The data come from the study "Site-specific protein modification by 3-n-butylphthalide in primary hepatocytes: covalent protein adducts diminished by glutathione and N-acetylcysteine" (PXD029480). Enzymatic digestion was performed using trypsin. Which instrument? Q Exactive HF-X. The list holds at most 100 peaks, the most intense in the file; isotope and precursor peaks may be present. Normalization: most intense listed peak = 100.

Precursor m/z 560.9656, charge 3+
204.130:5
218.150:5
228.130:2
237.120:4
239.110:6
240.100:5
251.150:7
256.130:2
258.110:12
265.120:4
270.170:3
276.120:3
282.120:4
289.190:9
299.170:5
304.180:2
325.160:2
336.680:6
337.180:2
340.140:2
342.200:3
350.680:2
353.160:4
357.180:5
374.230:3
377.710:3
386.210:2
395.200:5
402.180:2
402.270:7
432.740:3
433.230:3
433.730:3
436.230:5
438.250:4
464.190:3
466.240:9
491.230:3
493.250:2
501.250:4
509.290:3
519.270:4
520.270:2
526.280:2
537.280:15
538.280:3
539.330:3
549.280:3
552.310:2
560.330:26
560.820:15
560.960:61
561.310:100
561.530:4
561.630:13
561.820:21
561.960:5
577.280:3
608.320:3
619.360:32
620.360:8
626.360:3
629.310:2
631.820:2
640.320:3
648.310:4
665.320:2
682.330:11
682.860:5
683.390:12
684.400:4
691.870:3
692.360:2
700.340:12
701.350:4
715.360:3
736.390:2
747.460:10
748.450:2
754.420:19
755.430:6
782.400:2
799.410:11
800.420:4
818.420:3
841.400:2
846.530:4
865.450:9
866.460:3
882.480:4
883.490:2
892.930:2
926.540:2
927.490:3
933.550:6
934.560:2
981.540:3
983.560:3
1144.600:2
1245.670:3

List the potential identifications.
NAIHTYVQAGSHIAAK (near certain)

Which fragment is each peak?
- 218.150: y2
- 251.150: internal IH
- 265.120: internal TY
- 270.170: y5^2
- 282.120: internal GSH
- 289.190: y3
- 299.170: b3
- 342.200: y7^2
- 350.680: b6^2
- 353.160: internal AGSH
- 377.710: y8^2
- 402.180: internal HTY
- 402.270: y4
- 432.740: y9-H2O^2
- 433.230: y9-NH3^2
- 433.730: y9-NH3^2 13C
- 436.230: b4
- 519.270: b5-H2O
- 520.270: b5-H2O 13C
- 537.280: b5
- 538.280: b5 13C
- 539.330: y5
- 626.360: y6
- 640.320: b12^2
- 682.330: b6-H2O
- 682.860: y13-H2O^2
- 683.390: y7
- 691.870: y13^2
- 700.340: b6
- 701.350: b6 13C
- 754.420: y8
- 755.430: y8 13C
- 799.410: b7
- 800.420: b7 13C
- 865.450: y9-NH3
- 866.460: y9-NH3 13C
- 882.480: y9
- 883.490: y9 13C
- 981.540: y10
- 1144.600: y11
- 1245.670: y12

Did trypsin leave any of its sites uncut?
Missed cleavages: none.

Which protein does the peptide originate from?
Catalase (Cat, P04762), residues 507 to 522.

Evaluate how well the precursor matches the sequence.
m/z (calc) = 560.9654; error = +0.4 ppm.